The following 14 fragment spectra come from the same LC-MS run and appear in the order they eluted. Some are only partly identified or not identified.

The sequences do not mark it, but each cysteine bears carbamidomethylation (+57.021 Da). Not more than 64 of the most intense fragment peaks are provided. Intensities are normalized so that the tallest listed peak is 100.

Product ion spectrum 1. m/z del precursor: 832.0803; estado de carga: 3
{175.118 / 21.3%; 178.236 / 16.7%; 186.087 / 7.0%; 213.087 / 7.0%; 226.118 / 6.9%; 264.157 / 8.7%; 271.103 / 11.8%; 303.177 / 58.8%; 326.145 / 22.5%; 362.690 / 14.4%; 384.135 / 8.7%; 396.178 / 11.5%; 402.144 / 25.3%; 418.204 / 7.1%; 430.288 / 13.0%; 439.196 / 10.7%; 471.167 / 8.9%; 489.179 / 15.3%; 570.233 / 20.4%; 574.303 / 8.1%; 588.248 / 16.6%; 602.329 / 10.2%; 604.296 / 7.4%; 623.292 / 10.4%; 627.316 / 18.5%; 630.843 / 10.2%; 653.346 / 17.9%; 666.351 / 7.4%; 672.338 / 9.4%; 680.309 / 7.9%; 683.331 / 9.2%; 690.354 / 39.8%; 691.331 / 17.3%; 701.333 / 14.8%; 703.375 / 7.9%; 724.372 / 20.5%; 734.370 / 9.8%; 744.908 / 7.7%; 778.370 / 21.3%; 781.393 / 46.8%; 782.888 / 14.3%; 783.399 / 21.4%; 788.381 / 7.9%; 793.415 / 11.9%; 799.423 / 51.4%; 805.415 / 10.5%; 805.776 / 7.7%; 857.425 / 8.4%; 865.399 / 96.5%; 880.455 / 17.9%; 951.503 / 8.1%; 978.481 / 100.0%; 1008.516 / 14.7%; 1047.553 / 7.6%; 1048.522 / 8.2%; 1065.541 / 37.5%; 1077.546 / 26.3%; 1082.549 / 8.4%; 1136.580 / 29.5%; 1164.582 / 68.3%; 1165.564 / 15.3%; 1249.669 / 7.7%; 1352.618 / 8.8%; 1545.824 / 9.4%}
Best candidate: VRRN[+0.9840]GS[+79.9663]PTPAGALAGGAVGPPGGPGSR
Confidence in the match: highly likely
Competing matches: none
Labelled peaks: 175.118 is y1+; 186.087 is AGG internal; 226.118 is PAG internal; 264.157 is b4++; 362.690 is y8++; 574.303 is b12-H3PO4++; 623.292 is b12++; 627.316 is y7+; 630.843 is b13-H3PO4++; 653.346 is b6-H3PO4+; 666.351 is b14-H3PO4++; 724.372 is y8+; 781.393 is y9+; 799.423 is prec-H3PO4+++; 857.425 is b18++; 880.455 is y10+; 951.503 is y11+; 1008.516 is y12+; 1047.553 is y13-H2O+; 1048.522 is y13-NH3+; 1065.541 is y13+; 1136.580 is y14+; 1249.669 is y15+; 1545.824 is y19+

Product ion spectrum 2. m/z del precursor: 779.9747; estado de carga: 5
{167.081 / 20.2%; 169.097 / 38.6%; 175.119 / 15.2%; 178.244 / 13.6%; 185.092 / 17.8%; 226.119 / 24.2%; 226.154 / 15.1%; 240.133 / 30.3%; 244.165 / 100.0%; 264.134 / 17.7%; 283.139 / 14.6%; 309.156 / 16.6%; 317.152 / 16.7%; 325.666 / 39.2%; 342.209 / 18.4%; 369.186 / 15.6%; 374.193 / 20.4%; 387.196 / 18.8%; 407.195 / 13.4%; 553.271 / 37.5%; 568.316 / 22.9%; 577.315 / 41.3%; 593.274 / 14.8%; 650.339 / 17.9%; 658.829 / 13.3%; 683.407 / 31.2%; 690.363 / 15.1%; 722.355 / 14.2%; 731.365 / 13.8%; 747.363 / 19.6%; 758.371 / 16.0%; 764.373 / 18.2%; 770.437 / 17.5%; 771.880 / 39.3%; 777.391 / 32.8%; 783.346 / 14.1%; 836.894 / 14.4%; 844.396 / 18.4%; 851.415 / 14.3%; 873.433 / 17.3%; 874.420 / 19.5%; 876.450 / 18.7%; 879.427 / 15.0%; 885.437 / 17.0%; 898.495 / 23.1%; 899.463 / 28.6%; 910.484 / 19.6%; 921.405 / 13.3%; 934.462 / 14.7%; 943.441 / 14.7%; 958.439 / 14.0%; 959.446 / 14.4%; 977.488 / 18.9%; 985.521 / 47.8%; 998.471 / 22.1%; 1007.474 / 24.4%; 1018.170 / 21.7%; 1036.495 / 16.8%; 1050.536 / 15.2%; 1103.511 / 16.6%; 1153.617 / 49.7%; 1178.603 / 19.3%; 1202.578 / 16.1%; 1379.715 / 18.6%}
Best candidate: GNKSPS[+79.9663]PPPDGSPAATPEIRVN[+0.9840]HEPEPASGASPGATIPK
Confidence in the match: more likely than not
Competing matches: GNKSPS[+79.9663]PPPDGSPAATPEIRVNHEPEPASGASPGATIPK at M+1 - less likely
The 1 Da shift has two readings: isotope or deamidation.
Labelled peaks (best match): 167.081 is SP-H2O internal; 169.097 is PA internal; 185.092 is SP internal; 226.119 is PGA internal; 226.154 is y2-H2O+; 240.133 is PAA internal; 244.165 is y2+; 283.139 is b3-NH3+; 325.666 is b7-H3PO4++; 342.209 is y7++; 369.186 is b4-H2O+; 374.193 is b8-H3PO4++; 387.196 is b4+; 553.271 is b6-H3PO4+; 568.316 is y13-H2O++; 577.315 is y13++; 683.407 is y7+; 690.363 is y15++; 722.355 is b16-H3PO4++; 770.437 is y8+; 898.495 is y10+; 959.446 is b10-H3PO4+; 985.521 is y11+; 1103.511 is b12-H3PO4+; 1153.617 is y13+; 1379.715 is y15+

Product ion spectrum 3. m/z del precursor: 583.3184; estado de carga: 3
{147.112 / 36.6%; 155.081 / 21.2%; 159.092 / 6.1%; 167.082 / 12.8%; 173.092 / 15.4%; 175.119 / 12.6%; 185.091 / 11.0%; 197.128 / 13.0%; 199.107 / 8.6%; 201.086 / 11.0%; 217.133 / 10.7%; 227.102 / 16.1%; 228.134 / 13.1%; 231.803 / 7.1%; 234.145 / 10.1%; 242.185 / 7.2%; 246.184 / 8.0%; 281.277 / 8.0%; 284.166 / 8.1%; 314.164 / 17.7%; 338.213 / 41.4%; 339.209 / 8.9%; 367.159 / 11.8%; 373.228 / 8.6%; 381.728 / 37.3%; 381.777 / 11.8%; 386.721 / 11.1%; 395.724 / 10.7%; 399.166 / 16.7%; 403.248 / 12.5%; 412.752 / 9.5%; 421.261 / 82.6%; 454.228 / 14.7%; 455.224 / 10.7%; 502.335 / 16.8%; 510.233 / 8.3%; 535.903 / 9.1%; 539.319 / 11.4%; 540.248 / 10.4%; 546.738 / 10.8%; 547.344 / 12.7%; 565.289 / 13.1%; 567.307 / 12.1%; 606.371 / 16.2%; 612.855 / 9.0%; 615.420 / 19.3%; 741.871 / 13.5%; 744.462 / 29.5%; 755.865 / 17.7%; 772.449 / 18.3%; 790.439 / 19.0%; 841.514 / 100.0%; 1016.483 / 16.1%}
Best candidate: EALKISPS[+79.9663]PELNLKK at M+1
Confidence in the match: about even
Competing matches: EALKIS[+79.9663]PSPELNLKK at M+1 - about even
The site of the modification is ambiguous.
Labelled peaks (best match): 147.112 is y1+; 173.092 is a2+; 201.086 is b2+; 421.261 is y7++; 454.228 is PELN internal; 502.335 is y4+; 615.420 is y5+; 744.462 is y6+; 841.514 is y7+

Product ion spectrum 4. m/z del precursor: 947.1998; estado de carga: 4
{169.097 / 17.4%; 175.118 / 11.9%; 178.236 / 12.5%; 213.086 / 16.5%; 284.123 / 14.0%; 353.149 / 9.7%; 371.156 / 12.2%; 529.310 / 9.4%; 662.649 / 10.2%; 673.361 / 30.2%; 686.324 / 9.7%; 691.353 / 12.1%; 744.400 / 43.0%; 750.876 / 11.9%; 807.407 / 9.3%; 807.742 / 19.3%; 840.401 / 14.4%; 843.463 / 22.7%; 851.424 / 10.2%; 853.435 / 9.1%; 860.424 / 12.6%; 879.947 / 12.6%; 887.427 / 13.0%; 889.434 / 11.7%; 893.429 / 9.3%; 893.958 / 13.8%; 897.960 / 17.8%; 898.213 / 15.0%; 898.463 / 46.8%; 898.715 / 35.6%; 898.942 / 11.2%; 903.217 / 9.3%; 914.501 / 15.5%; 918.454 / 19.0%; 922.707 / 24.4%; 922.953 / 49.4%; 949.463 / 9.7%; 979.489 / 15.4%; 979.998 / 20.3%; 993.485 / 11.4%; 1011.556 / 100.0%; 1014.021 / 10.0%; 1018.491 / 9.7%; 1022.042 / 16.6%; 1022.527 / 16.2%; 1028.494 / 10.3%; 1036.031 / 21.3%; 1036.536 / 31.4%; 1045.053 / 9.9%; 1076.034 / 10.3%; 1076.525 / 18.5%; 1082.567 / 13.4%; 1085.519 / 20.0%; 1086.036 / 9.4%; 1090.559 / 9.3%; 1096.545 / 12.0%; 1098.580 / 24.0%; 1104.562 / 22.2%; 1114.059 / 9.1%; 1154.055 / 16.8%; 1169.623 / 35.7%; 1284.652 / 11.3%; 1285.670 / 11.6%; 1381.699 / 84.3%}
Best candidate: SPLRT[+79.9663]SINSLRS[+79.9663]EHTN[+0.9840]GAALHPDASPAVAGSPAVSR at M+1
Confidence in the match: less likely
Competing matches: S[+79.9663]PLRTSINSLRS[+79.9663]EHTNGAALHPDASPAVAGSPAVSR at M+2 - less likely; S[+79.9663]PLRTSINS[+79.9663]LRSEHTNGAALHPDASPAVAGSPAVSR at M+2 - less likely; S[+79.9663]PLRTSINSLRSEHT[+79.9663]NGAALHPDASPAVAGSPAVSR at M+2 - less likely
Labelled peaks (best match): 175.118 is y1+; 284.123 is PDA internal; 353.149 is b6-NH3++; 371.156 is PDAS internal; 529.310 is y5+; 673.361 is y7+; 691.353 is y15++; 744.400 is y8+; 750.876 is y16-H2O++; 843.463 is y9+; 914.501 is y10+; 1011.556 is y11+; 1028.494 is b19-H3PO4++; 1098.580 is y12+; 1169.623 is y13+; 1284.652 is y14+; 1381.699 is y15+

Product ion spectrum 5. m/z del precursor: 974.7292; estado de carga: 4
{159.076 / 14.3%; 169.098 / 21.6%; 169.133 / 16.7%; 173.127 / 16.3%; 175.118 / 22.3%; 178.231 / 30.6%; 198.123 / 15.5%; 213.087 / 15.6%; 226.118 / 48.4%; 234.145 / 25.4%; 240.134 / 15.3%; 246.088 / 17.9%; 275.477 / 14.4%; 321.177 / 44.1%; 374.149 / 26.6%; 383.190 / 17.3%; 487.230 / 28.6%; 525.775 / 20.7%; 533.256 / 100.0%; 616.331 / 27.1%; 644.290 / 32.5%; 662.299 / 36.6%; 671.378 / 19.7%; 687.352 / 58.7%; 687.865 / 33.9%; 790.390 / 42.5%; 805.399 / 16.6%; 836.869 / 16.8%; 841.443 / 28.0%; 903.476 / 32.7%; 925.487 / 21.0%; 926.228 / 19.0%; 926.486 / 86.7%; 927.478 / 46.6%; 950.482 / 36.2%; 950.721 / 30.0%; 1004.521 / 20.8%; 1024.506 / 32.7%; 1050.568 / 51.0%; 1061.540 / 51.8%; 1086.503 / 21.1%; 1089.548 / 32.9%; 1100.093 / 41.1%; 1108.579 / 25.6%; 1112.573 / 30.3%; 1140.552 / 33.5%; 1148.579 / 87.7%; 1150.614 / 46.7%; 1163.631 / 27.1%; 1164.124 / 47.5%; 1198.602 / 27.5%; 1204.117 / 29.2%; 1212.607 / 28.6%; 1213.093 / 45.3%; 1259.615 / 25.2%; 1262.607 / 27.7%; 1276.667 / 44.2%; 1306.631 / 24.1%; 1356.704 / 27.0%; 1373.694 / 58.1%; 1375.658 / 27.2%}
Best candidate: MNQLLS[+79.9663]RTPALS[+79.9663]PQRPLTTQQPQSGTLKEPDSSK at M+1
Confidence in the match: about even
Competing matches: MNQLLS[+79.9663]RTPALSPQRPLT[+79.9663]TQQPQSGTLKEPDSSK at M+1 - less likely; MNQLLS[+79.9663]RTPALSPQRPLTT[+79.9663]QQPQSGTLKEPDSSK at M+1 - less likely; MNQLLSRT[+79.9663]PALS[+79.9663]PQRPLTTQQPQSGTLKEPDSSK at M+1 - less likely
The site of the modification is ambiguous.
Labelled peaks (best match): 159.076 is GT internal; 169.098 is PA internal; 198.123 is PQ-CO internal; 213.087 is PD internal; 226.118 is PQ internal; 234.145 is y2+; 246.088 is b2+; 321.177 is y3+; 374.149 is b3+; 487.230 is b4+; 533.256 is y5+; 644.290 is y6-H2O+; 662.299 is y6+; 687.352 is y13++; 790.390 is y7+; 903.476 is y8+; 926.486 is b8-H3PO4+; 1004.521 is y9+; 1061.540 is y10+; 1148.579 is y11+; 1212.607 is b21-H3PO4++; 1259.615 is y12-NH3+; 1373.694 is y13+

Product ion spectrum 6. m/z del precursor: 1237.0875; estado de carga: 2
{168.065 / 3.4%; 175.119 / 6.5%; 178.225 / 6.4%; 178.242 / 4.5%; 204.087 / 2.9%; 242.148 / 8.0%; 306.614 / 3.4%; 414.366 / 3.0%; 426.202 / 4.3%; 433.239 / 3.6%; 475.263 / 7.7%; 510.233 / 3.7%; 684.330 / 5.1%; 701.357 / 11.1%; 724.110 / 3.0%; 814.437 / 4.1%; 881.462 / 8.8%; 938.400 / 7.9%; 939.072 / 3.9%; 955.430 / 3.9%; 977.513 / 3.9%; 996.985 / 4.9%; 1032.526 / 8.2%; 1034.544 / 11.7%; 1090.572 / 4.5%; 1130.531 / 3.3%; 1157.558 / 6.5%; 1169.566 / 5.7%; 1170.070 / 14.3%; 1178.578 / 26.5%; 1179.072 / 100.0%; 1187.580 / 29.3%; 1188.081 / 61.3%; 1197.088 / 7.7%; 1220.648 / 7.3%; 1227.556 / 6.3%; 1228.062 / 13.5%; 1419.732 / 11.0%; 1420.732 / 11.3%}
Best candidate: QNS[+79.9663]ATERADSIEIYIPEAQTR at M+1
Confidence in the match: more likely than not
Competing matches: QNSAT[+79.9663]ERADSIEIYIPEAQTR at M+1 - less likely
The site of the modification is ambiguous.
Labelled peaks (best match): 175.119 is y1+; 475.263 is y4+; 684.330 is y6-NH3+; 701.357 is y6+; 814.437 is y7+; 881.462 is y15++; 955.430 is b9-H3PO4+; 977.513 is y8+; 1090.572 is y9+; 1187.580 is prec-H3PO4++; 1188.081 is prec-H3PO4++ iso1; 1227.556 is prec-H2O++; 1228.062 is prec-NH3++; 1419.732 is y12+; 1420.732 is y12+ iso1

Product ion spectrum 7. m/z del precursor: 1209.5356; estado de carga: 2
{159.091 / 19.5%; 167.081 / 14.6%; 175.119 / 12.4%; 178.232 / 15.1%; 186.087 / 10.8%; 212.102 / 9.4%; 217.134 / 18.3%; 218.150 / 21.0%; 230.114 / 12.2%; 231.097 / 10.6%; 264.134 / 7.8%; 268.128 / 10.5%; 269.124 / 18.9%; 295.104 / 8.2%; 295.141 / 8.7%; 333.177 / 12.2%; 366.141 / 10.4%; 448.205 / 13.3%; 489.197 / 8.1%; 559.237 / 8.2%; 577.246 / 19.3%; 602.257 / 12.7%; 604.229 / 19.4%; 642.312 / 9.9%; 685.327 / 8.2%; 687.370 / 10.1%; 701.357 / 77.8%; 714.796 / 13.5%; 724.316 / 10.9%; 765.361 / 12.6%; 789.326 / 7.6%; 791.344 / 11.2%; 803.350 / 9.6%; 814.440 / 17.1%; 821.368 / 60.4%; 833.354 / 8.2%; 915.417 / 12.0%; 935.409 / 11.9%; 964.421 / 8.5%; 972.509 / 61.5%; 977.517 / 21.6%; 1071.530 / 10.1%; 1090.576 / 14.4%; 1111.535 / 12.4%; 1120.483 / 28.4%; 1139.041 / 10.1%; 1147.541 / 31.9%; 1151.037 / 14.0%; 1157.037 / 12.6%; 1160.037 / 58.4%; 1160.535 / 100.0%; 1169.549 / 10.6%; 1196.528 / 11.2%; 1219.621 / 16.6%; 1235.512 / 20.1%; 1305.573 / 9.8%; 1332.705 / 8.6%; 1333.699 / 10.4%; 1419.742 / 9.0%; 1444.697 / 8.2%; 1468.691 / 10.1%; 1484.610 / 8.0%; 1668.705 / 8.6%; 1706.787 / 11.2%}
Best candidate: QNSAT[+79.9663]ESAESIEIYIPEAQTR at M+1
Confidence in the match: less likely
Competing matches: QNS[+79.9663]ATESAESIEIYIPEAQTR at M+1 - less likely; QN[+0.9840]SATESAES[+79.9663]IEIYIPEAQTR - less likely; Q[+0.9840]NSATESAES[+79.9663]IEIYIPEAQTR - less likely
Labelled peaks (best match): 175.119 is y1+; 701.357 is y6+; 814.440 is y7+; 977.517 is y8+; 1090.576 is y9+; 1160.037 is prec-H3PO4++; 1160.535 is prec-H3PO4++ iso1; 1219.621 is y10+; 1332.705 is y11+; 1333.699 is y11+ iso1; 1419.742 is y12+

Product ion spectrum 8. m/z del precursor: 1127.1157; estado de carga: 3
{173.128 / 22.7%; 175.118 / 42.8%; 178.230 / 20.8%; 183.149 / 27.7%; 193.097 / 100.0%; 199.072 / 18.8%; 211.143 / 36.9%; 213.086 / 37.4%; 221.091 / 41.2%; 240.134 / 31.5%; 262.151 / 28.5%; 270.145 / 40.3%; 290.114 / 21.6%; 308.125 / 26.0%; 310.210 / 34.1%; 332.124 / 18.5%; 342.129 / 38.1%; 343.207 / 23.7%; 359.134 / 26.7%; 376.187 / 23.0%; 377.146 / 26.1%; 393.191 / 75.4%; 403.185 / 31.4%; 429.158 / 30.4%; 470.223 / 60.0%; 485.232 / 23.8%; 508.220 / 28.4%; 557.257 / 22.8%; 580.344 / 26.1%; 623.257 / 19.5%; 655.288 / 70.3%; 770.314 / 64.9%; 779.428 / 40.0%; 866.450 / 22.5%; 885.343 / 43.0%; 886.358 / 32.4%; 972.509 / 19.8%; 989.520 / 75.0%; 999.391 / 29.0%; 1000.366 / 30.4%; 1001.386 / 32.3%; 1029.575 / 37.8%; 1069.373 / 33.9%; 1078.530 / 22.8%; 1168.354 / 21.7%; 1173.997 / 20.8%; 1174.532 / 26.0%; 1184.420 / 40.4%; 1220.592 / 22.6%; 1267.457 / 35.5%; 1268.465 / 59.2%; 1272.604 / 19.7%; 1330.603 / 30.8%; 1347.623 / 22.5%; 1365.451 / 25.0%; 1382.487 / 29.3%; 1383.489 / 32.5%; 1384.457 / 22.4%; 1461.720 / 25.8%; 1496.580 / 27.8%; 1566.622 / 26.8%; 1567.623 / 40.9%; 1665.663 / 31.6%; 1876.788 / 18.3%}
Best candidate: GYSSLDQSPDEKPLVALDT[+79.9663]DS[+79.9663]DDDFDMSR at M+1
Confidence in the match: about even
Competing matches: GYSSLDQS[+79.9663]PDEKPLVALDTDS[+79.9663]DDDFDMSR at M+1 - about even
The site of the modification is ambiguous.
Labelled peaks (best match): 175.118 is y1+; 193.097 is a2+; 221.091 is b2+; 262.151 is y2+; 290.114 is b3-H2O+; 308.125 is b3+; 310.210 is PLV internal; 342.129 is PDE internal; 377.146 is b4-H2O+; 393.191 is y3+; 403.185 is SSLD internal; 429.158 is SPDE internal; 470.223 is PDEK internal; 508.220 is y4+; 655.288 is y5+; 770.314 is y6+; 885.343 is y7+; 1000.366 is y8+; 1184.420 is y10-H3PO4+

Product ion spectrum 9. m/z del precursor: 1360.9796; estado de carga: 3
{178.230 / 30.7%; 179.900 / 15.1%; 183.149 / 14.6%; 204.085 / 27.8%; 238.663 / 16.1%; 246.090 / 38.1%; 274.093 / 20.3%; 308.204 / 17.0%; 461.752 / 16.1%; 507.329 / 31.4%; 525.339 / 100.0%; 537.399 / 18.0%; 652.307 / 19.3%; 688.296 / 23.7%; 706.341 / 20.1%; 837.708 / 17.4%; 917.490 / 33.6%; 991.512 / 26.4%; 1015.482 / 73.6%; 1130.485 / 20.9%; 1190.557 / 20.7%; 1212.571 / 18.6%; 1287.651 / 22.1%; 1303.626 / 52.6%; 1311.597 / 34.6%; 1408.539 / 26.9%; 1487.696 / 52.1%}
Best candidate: IPQEPRPSPEGDPSPPPPPT[+79.9663]PMSALVPDTPPDT[+79.9663]PPALK at M+1
Confidence in the match: less likely
Competing matches: IPQEPRPSPEGDPSPPPPPTPMS[+79.9663]ALVPDTPPDT[+79.9663]PPALK at M+1 - less likely; IPQEPRPSPEGDPSPPPPPTPMSALVPDT[+79.9663]PPDT[+79.9663]PPALK at M+1 - less likely
The site of the modification is ambiguous.
Labelled peaks (best match): 183.149 is a2+; 525.339 is y5+; 652.307 is b12++; 706.341 is y6+; 917.490 is y9-H3PO4+; 1015.482 is y9+; 1303.626 is b12+; 1311.597 is y12-NH3+; 1487.696 is b14+

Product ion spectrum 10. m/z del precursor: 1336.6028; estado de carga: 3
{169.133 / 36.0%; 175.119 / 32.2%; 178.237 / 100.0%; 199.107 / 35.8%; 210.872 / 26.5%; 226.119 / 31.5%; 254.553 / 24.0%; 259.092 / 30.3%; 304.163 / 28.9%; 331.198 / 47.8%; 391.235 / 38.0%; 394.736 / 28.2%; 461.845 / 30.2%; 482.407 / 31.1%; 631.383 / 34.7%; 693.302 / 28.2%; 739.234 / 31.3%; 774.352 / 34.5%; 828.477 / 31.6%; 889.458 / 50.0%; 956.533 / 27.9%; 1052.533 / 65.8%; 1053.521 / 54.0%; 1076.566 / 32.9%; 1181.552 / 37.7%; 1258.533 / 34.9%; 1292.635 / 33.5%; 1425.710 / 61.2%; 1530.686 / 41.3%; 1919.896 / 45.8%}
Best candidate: ANPPPVLVNT[+79.9663]DSLETPTYVN[+0.9840]GTDADYEYEEITLER at M+1
Confidence in the match: less likely
Competing matches: ANPPPVLVNTDSLETPTY[+79.9663]VNGTDADYEYEEITLER at M+2 - less likely; ANPPPVLVN[+0.9840]T[+79.9663]DSLETPTYVNGTDADYEYEEITLER at M+1 - less likely; ANPPPVLVNTDSLET[+79.9663]PTYVNGTDADYEYEEITLER at M+2 - less likely
Labelled peaks (best match): 175.119 is y1+; 304.163 is y2+; 391.235 is PPPV internal; 631.383 is y5+; 889.458 is y7+; 1052.533 is y8+; 1181.552 is y9+; 1530.686 is y12+

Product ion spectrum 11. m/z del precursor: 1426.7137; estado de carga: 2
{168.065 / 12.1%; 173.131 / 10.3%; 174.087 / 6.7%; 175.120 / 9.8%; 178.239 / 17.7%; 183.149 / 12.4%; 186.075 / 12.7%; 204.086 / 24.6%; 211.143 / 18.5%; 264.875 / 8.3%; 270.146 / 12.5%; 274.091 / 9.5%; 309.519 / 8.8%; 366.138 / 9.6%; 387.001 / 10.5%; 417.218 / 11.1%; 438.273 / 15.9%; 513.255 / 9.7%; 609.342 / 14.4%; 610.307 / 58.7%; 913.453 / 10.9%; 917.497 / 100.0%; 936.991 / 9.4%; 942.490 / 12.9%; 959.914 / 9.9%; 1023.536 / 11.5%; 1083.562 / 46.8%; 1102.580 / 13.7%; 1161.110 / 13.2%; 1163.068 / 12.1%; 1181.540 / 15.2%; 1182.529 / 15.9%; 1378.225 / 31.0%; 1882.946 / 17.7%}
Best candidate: SLSFPILNPALSQSSQPS[+79.9663]PPLPGSHGR at M+1
Confidence in the match: about even
Competing matches: none
Labelled peaks: 173.131 is a2+; 175.120 is y1+; 183.149 is PI-CO internal; 211.143 is PI internal; 270.146 is b3-H2O+; 417.218 is b4-H2O+; 438.273 is PILN internal; 513.255 is y5+; 610.307 is y6+; 917.497 is y9+; 1083.562 is y11-H3PO4+; 1181.540 is y11+

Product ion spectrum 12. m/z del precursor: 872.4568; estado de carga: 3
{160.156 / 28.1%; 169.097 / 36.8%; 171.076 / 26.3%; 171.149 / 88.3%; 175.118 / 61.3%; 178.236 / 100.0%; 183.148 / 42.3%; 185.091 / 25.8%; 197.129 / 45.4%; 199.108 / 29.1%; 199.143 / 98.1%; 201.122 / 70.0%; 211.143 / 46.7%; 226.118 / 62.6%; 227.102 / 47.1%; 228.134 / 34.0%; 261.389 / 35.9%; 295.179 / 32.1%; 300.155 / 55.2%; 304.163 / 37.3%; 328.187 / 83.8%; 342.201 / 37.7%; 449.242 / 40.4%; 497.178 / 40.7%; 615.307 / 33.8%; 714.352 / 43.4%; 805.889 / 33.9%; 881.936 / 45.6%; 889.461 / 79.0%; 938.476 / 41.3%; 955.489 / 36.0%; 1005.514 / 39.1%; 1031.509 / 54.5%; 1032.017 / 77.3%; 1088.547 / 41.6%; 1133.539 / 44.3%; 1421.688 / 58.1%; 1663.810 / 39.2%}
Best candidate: VVELLADIVQN[+0.9840]SSLEDSQIEKER
Confidence in the match: more likely than not
Competing matches: VVELLADIVQ[+0.9840]NSSLEDSQIEKER - less likely
The site of the modification is ambiguous.
Labelled peaks (best match): 171.149 is a2+; 175.118 is y1+; 199.143 is b2+; 300.155 is LAD internal; 304.163 is y2+; 328.187 is b3+; 342.201 is VEL internal; 615.307 is y10-NH3++; 881.936 is y15++; 889.461 is y7+; 938.476 is y16++; 1031.509 is y18++; 1032.017 is y18++ iso1; 1133.539 is y9+; 1663.810 is y14+

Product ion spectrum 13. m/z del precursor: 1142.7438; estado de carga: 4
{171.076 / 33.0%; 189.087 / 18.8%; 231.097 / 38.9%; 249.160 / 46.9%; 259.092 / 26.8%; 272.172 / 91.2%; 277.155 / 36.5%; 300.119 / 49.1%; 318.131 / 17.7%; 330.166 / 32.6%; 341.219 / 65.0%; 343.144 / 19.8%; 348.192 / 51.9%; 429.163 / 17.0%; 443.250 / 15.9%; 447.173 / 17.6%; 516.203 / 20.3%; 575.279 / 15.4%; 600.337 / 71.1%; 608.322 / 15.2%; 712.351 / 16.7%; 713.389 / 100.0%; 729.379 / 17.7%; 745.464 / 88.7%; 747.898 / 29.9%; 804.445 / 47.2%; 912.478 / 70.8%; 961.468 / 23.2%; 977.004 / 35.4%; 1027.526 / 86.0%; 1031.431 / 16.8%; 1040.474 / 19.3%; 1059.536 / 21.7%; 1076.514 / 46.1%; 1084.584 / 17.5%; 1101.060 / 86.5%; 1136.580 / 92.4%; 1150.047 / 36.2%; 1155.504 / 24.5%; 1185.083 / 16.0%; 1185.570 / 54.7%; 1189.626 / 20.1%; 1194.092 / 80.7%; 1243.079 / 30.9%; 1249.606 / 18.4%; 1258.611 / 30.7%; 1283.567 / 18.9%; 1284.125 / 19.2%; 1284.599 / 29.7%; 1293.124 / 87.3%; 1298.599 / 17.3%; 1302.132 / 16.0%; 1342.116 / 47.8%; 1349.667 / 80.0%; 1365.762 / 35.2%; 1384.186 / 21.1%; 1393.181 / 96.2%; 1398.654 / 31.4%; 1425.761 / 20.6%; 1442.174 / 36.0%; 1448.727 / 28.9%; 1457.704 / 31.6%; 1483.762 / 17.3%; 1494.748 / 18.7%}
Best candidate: EIAS[+79.9663]PSS[+79.9663]PVKVEVTITDQALESMPEDCPIQDSSTTMQTER at M+1
Confidence in the match: less likely
Competing matches: EIAS[+79.9663]PS[+79.9663]SPVKVEVTITDQALESMPEDCPIQDSSTTMQTER at M+1 - less likely
The site of the modification is ambiguous.
Labelled peaks (best match): 1040.474 is y9+; 1155.504 is y10+; 1283.567 is y11+

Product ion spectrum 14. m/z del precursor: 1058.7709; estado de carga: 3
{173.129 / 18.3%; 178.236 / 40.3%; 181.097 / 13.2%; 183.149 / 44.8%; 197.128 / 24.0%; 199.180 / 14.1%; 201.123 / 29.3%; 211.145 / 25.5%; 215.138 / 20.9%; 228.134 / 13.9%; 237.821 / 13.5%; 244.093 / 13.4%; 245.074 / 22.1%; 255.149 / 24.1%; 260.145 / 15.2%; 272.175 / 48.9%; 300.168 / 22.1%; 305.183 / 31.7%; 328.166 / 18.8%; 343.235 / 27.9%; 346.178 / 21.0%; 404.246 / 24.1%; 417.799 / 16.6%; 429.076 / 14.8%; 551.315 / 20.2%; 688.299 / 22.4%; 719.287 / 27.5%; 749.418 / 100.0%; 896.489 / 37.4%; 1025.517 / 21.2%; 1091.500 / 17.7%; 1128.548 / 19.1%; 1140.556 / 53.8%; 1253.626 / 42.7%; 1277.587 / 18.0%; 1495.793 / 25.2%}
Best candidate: MKES[+79.9663]ETFSDS[+79.9663]S[+79.9663]PIEIIDEFPTFVSAK
Confidence in the match: less likely
Competing matches: MKES[+79.9663]ETFS[+79.9663]DSS[+79.9663]PIEIIDEFPTFVSAK - less likely; MKESETFS[+79.9663]DS[+79.9663]S[+79.9663]PIEIIDEFPTFVSAK - less likely; MKESET[+79.9663]FSDS[+79.9663]S[+79.9663]PIEIIDEFPTFVSAK - less likely
The site of the modification is ambiguous.
Labelled peaks (best match): 183.149 is PI-CO internal; 201.123 is y2-NH3+; 211.145 is PI internal; 245.074 is DE internal; 260.145 is b2+; 305.183 is y3+; 328.166 is FPT-H2O internal; 346.178 is FPT internal; 404.246 is y4+; 551.315 is y5+; 688.299 is b6-H3PO4+; 749.418 is y7+; 896.489 is y8+; 1025.517 is y9+; 1140.556 is y10+; 1253.626 is y11+; 1495.793 is y13+

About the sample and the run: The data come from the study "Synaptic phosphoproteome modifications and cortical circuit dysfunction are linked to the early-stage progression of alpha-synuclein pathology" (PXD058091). The sample comes from Mus musculus. Sample conditions: strain: C57; material: sensorimotor cortex homogenate; treatment: alpha-synuclein preformed fibrils; time: 3 months post-injection; extract: phosphopeptide enrichment (PolyMAC). Enzyme: trypsin. Data were collected with HCD fragmentation on Orbitrap Fusion Lumos.